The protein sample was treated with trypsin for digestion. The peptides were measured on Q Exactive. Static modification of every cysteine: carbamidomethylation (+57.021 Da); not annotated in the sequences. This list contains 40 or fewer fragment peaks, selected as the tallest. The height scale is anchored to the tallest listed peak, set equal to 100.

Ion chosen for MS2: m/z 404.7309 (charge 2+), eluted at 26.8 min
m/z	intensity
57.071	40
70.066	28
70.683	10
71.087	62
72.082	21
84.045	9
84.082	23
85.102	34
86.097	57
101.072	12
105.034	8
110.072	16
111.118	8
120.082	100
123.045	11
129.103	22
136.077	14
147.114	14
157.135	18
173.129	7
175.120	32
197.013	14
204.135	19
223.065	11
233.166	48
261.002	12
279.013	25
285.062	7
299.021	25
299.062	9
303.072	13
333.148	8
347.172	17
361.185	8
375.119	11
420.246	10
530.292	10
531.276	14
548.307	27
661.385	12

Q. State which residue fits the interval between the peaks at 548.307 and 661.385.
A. gap=113.078; residue=leucine or isoleucine (L/I); residue mass=113.084

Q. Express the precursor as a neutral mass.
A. Taking the proton mass 1.00728 off the m/z and then multiplying by 2 gives 807.447 Da.

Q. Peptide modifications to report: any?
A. No, there is none to report.

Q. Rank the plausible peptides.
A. FLQTTAK
Assignment confidence: 99%

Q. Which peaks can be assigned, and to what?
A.
84.045 imm. Q-NH3
84.082 imm. K-NH3
86.097 imm. L/I
101.072 imm. Q
120.082 imm. F
129.103 y1-H2O
147.114 y1
233.166 a2
420.246 y4
530.292 y5-H2O
531.276 y5-NH3
548.307 y5
661.385 y6